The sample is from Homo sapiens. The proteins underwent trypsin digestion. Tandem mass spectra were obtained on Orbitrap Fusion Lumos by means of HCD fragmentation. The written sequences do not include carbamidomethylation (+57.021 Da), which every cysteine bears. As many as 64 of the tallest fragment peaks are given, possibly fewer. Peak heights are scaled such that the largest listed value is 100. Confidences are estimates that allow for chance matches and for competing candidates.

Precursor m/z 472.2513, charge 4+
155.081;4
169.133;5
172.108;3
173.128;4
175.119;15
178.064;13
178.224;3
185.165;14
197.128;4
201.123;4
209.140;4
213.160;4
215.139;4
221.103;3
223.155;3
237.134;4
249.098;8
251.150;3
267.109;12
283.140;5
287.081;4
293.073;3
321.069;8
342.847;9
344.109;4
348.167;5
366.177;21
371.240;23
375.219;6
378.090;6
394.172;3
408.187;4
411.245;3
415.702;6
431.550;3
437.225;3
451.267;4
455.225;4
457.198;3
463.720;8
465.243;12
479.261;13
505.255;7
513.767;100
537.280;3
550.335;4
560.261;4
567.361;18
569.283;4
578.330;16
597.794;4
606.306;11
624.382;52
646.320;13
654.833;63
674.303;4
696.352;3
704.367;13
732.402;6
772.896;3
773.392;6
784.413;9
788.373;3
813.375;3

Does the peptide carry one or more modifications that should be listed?
No.

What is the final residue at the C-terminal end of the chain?
That is arginine (R).

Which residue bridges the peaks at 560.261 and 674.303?
The match is asparagine (N): gap 114.042, residue mass 114.043.

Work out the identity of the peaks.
[(175.12, "y1 +R"), (560.26, "y4 +PQC"), (674.30, "y5 +N"), (415.70, "y6^2+ +R"), (465.24, "y7^2+ +V"), (513.77, "y8^2+ +P"), (342.85, "y8^3+"), (606.31, "y10^2+ +GQ"), (654.83, "y11^2+ +P"), (704.37, "y12^2+ +V"), (772.90, "y13^2+ +H"), (213.16, "b2 +LV"), (479.26, "b4 +EH"), (578.33, "b5 +V"), (732.40, "b7 +PG"), (813.38, "y6-NH3"), (505.26, "y8-NH3^2+"), (569.28, "y9-NH3^2+"), (597.79, "y10-NH3^2+"), (646.32, "y11-NH3^2+"), (185.17, "a2"), (451.27, "a4"), (550.34, "a5"), (155.08, "internal-PG"), (169.13, "internal-VP-CO"), (197.13, "internal-VP"), (209.14, "internal-HV-CO"), (237.13, "internal-HV"), (249.10, "internal-EH-H2O"), (267.11, "internal-EH"), (283.14, "internal-PGQ"), (348.17, "internal-VEH-H2O"), (366.18, "internal-VEH")]

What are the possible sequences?
LVEHVPGQPVRNPQCR
Confidence: 99%

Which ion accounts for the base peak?
m/z 513.767 corresponds to y8^2+, i.e. the last 8 residues (PVRNPQCR), charge 2+.